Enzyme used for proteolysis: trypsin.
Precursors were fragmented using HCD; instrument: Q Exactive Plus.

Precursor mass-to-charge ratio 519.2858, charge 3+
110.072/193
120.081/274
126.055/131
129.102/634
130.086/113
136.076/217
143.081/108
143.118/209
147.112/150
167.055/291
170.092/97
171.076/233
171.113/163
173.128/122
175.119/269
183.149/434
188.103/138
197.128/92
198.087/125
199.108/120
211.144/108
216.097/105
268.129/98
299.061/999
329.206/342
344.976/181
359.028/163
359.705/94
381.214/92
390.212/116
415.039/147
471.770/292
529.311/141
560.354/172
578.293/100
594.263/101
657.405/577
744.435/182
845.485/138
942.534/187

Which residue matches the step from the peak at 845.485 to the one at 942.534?
That is a gap of 97.049, so it matches proline (P) (residue mass 97.053).

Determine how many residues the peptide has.
15 residues long.

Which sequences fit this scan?
1. QSPISTPTSPGSLRK [0.99]

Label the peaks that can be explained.
129.102 is y(1)-H2O, 130.086 is y(1)-NH3, 147.112 is y(1), 188.103 is a(2), 198.087 is b(2)-H2O, 216.097 is b(2), 329.206 is y(6)^2, 471.770 is y(9)^2, 560.354 is y(5), 657.405 is y(6), 744.435 is y(7), 845.485 is y(8), 942.534 is y(9)

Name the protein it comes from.
Neuronal migration protein doublecortin (Dcx, O88809), residues 331 to 345.